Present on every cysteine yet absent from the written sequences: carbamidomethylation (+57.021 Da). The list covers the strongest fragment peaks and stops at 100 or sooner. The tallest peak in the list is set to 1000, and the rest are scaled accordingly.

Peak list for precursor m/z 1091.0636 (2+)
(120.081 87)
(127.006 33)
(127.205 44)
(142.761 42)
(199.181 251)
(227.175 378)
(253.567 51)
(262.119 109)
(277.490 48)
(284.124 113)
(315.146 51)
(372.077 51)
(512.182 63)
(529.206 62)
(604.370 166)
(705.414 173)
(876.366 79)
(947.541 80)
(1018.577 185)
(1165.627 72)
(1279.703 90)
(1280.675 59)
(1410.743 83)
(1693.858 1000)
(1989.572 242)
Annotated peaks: 604.370 y_6 | 705.414 y_7 +T | 947.541 y_9 +EI | 1018.577 y_10 +A | 1165.627 y_11 +F | 1279.703 y_12 +N | 1410.743 y_13 +M | 1693.858 y_16 +PGE | 227.175 b_2 +LL | 199.181 a_2 | 262.119 int. FN | 284.124 int. PGE | 529.206 int. PGEMN | 120.081 imm(F)
Call: LLFNPGEMNFAEITGTTVVK, very likely, 90%
Mods: none
Formula: C99H157N23O30S
Precursor mass error: -2.8 ppm
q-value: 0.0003
Protein match: Myb-binding protein 1A-like protein (LOC113502868, A0A7E5WJ99)
Residues: 379-398
Taxon: Trichoplusia ni
Residues whose order the peaks leave open: F3-N4, P5-E7, E12-I13, G15-K20

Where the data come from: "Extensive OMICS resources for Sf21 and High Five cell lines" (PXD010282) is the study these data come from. The study's record names Spodoptera frugiperda and Trichoplusia ni. The sample: strain: High Five; material: cells; extract: tryptic peptides, high pH reversed-phase prefractionated; method: MaxQuant Andromeda peak list, HCD FTMS. The protein sample was treated with trypsin for digestion. Fragments with a clear isotope pattern were recalculated as singly charged ions.